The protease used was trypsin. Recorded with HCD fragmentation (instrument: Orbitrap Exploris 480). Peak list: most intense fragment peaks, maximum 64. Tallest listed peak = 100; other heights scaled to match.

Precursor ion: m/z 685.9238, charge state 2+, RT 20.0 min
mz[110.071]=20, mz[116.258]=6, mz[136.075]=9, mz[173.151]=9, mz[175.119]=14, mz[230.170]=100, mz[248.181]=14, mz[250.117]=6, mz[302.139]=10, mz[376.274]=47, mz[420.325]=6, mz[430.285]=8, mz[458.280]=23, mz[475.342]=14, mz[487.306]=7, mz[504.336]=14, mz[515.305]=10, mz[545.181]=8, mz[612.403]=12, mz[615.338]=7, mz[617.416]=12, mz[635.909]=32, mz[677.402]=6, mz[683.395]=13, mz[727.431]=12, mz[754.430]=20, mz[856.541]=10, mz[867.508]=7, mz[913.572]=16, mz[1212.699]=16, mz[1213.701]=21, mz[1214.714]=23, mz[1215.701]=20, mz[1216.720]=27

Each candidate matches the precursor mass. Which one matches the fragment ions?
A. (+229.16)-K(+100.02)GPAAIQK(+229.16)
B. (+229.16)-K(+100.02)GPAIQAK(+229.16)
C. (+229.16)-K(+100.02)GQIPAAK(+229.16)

Choice A, (+229.16)-K(+100.02)GPAAIQK(+229.16).

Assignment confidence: 0.90
Explained peaks:
376.274 y(1)
504.336 y(2)
617.416 y(3)
856.541 y(6)
913.572 y(7)
458.280 b(1)
515.305 b(2)
683.395 b(4)
754.430 b(5)
867.508 b(6)
430.285 a(1)
487.306 a(2)
677.402 precursor-17^2+
230.170 cleaved tag